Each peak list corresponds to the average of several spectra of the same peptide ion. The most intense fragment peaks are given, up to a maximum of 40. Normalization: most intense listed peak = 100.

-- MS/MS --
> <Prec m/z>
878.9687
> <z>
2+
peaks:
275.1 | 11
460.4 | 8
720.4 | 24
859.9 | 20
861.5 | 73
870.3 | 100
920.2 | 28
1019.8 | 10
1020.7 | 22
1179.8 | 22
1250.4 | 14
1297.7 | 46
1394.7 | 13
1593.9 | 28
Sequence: QYAQSC(+57.02)VLSFISLIK
Match confidence: 0.90
Not ruled out: nothing close
Modified residues: carbamidomethylation on C6
Elemental formula: C80H129N19O23S
Calculated mass: 1755.9229 Da
Bond coverage: 4 of 14
Protein: NuA4 acetyltransferase complex subunit Tra2 (tra2, Q10064)
Species: Schizosaccharomyces pombe
Stretches of unproven order: Q1-A3, Q4-S5, V7-I11, S12-K15
Marked peaks:
| m/z | ion |
|---|---|
| 460.4 | y4 |
| 1019.8 | y9 |
| 1179.8 | y10 |
| 1394.7 | y12 |
| 1297.7 | b11 |
| 275.1 | b2-NH3 |
| 1020.7 | b9-NH3 |
| 1593.9 | b14-NH3 |
| 720.4 | y6 or b6-H2O |
| 870.3 | precursor-H2O 2+ |

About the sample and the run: Material from Schizosaccharomyces pombe was analysed. Which fragmentation method? CID. Fragment m/z values are accurate only to about 0.5.